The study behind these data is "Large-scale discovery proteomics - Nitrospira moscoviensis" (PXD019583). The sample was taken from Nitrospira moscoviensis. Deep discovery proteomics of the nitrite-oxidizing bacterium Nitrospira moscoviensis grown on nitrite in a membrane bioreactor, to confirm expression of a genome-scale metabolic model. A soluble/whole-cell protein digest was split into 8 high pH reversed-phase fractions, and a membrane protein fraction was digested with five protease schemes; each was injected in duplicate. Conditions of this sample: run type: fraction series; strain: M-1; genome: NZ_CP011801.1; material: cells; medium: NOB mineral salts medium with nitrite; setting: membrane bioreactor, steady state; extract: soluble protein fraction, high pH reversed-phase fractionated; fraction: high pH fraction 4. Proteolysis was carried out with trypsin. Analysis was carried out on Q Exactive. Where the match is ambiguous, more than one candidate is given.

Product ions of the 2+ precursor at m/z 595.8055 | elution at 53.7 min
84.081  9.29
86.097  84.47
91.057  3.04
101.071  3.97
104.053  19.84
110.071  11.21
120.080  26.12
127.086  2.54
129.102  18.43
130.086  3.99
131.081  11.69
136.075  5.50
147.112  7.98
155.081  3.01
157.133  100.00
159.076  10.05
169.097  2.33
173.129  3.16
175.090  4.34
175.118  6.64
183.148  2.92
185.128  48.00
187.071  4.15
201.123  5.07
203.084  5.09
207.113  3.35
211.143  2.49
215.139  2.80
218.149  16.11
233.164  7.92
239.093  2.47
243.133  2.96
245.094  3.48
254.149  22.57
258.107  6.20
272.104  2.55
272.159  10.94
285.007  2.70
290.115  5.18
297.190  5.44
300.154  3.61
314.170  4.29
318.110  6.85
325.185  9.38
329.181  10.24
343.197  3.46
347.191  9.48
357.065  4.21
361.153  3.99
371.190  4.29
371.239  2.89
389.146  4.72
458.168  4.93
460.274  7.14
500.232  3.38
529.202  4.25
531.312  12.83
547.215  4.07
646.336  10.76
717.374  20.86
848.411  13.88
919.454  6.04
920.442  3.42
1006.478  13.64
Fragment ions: 157.133 = a2, 86.097 = immonium L/I, 185.128 = b2, 254.149 = b3-18, 717.374 = y7, 104.053 = immonium M, 129.102 = y1-18, 218.149 = y2, 848.411 = y8, 1006.478 = y10, 531.312 = y5, 131.081 = int. SA-28, 272.159 = b3, 646.336 = y6, 329.181 = y3-18, 159.076 = int. SA, 347.191 = y3, 325.185 = b4-18, 84.081 = immonium K-17, 147.112 = y1, 460.274 = y4, 318.110 = int. MAD, 258.107 = int. ADA, 919.454 = y9, 290.115 = int. SAM, 203.084 = int. AM, 201.123 = y2-17, 389.146 = int. AMAD, 175.090 = int. AM-28, 314.170 = int. ALE, 371.190 = int. ADAL, 187.071 = int. AD, 130.086 = y1-17, 361.153 = int. SAMA, 300.154 = int. DAL, 343.197 = b4, 243.133 = int. LE, 215.139 = int. LE-28, 272.104 = int. SAM-18
Hits:
- ALSAMADALEAK	high
Modified residues: none
Molecular formula: C50H87N13O18S
Monoisotopic mass: 1189.6013 Da
Precursor mass error: -4.1 ppm
Explained intensity: 81%
Observed mass: 1189.596 Da